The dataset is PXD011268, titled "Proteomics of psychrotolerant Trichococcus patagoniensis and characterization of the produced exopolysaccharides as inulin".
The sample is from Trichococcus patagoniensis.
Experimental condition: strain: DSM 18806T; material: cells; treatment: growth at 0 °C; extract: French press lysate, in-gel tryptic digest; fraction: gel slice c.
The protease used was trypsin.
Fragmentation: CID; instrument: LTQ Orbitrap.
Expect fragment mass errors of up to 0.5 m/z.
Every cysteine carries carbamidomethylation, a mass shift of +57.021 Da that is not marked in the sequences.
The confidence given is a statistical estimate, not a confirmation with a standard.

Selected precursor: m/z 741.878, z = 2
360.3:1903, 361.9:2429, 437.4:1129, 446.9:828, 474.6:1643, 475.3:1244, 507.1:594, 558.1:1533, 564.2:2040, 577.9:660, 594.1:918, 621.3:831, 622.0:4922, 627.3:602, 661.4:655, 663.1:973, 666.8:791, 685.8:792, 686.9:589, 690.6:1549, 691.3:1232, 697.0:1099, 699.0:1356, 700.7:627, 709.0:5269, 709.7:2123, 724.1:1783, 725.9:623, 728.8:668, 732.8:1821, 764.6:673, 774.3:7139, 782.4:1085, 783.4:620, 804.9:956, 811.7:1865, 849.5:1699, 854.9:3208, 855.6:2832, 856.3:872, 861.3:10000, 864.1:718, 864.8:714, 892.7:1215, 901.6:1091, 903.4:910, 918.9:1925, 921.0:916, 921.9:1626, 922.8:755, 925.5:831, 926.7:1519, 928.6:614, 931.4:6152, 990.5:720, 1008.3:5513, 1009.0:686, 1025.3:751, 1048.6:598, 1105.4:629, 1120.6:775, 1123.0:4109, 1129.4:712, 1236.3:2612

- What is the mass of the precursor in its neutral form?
  From (m/z − 1.00728) × 2 we get 1481.741 Da.

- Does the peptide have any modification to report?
  Yes. Modification(s): oxidation on M1.

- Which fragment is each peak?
  y3+ +GQR 360.3 | y4+ +F 507.1 | y5+ +G 564.2 | y7+ +PI 774.3 | y8+ +S 861.3 | y9+ +F 1008.3 | y11+ +DL 1236.3 | b3+ +M[+15.9949]VD 361.9 | b4+ +L 475.3 | b5+ +F 622.0 | b6+ +S 709.0 | y9-H2O+ 990.5 | b6-H2O+ 691.3 | b10-H2O+ 1105.4 | a5+ 594.1 | precursor-H2O++ 732.8

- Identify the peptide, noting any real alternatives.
  M[+15.9949]VDLFSPIGFGQR
How sure: confident

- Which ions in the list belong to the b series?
  b3, b4, b5 and b6.